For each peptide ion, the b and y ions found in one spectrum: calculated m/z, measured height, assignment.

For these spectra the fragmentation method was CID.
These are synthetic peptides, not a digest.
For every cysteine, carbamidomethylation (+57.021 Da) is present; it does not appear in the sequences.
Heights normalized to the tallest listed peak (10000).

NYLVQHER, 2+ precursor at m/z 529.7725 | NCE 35
1) (175.119, 909) = y1
2) (278.114, 4546) = b2
3) (304.162, 1212) = y2
4) (391.198, 10000) = b3
5) (441.220, 2727) = y3
6) (442.717, 606) = b7²⁺
7) (472.751, 4243) = y7²⁺
8) (490.266, 3030) = b4
9) (569.279, 5757) = y4
10) (668.347, 9395) = y5
11) (755.383, 909) = b6
12) (781.432, 8184) = y6
13) (884.426, 909) = b7

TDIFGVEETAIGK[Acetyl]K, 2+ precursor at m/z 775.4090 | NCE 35
1) (317.218, 800) = y2
2) (330.166, 1300) = b3
3) (374.240, 6899) = y3
4) (459.251, 100) = y8²⁺
5) (477.234, 1200) = b4
6) (487.324, 3601) = y4
7) (534.256, 600) = b5
8) (558.361, 2600) = y5
9) (610.830, 2300) = y11²⁺
10) (633.324, 4800) = b6
11) (659.409, 3000) = y6
12) (667.372, 3501) = y12²⁺
13) (702.356, 400) = b13²⁺
14) (724.885, 300) = y13²⁺
15) (762.367, 3101) = b7
16) (788.451, 2800) = y7
17) (891.409, 1801) = b8
18) (917.494, 10000) = y8
19) (992.457, 1500) = b9
20) (1016.562, 1801) = y9
21) (1063.494, 2400) = b10
22) (1073.584, 6401) = y10
23) (1176.578, 5898) = b11
24) (1220.652, 3101) = y11
25) (1233.600, 700) = b12
26) (1333.736, 100) = y12
27) (1403.705, 2800) = b13

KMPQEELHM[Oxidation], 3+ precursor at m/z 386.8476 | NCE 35
1) (130.575, 211) = b2²⁺
2) (166.053, 1790) = y1
3) (208.602, 211) = y3²⁺
4) (243.131, 2211) = b4²⁺
5) (260.143, 1685) = b2
6) (273.123, 421) = y4²⁺
7) (303.112, 842) = y2
8) (307.652, 1473) = b5²⁺
9) (337.644, 737) = y5²⁺
10) (357.195, 316) = b3
11) (372.173, 3579) = b6²⁺
12) (416.196, 3894) = y3
13) (428.715, 526) = b7²⁺
14) (450.200, 2421) = y7²⁺
15) (485.254, 1263) = b4
16) (497.245, 10000) = b8²⁺
17) (515.720, 316) = y8²⁺
18) (545.239, 2947) = y4
19) (614.297, 421) = b5
20) (674.281, 1578) = y5
21) (743.339, 105) = b6

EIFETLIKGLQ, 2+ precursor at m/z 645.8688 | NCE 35
1) (243.134, 1700) = b2
2) (317.182, 2200) = y3
3) (386.750, 200) = y7²⁺
4) (390.202, 700) = b3
5) (445.277, 10000) = y4
6) (451.271, 200) = y8²⁺
7) (487.781, 600) = b8²⁺
8) (516.292, 1700) = b9²⁺
9) (519.245, 1600) = b4
10) (524.805, 2100) = y9²⁺
11) (558.361, 9600) = y5
12) (572.834, 900) = b10²⁺
13) (620.293, 1400) = b5
14) (671.445, 4299) = y6
15) (733.377, 3999) = b6
16) (772.493, 5400) = y7
17) (846.461, 4299) = b7
18) (901.535, 2700) = y8
19) (974.556, 2000) = b8
20) (1031.577, 1200) = b9
21) (1048.604, 3601) = y9
22) (1144.661, 8901) = b10

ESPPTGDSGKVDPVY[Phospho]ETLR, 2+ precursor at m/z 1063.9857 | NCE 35
1) (512.235, 200) = b5
2) (518.293, 200) = y4
3) (585.767, 300) = b12²⁺
4) (722.348, 900) = y12²⁺
5) (761.323, 200) = y5
6) (771.316, 100) = b8
7) (808.372, 100) = y14²⁺
8) (858.896, 200) = y15²⁺
9) (907.422, 900) = y16²⁺
10) (920.388, 100) = b17²⁺
11) (956.432, 4500) = b10
12) (957.444, 3601) = y7
13) (999.464, 400) = y18²⁺
14) (1055.500, 10000) = b11
15) (1072.471, 700) = y8
16) (1170.527, 500) = b12
17) (1171.539, 700) = y9
18) (1299.634, 100) = y10
19) (1356.656, 200) = y11
20) (1443.688, 800) = y12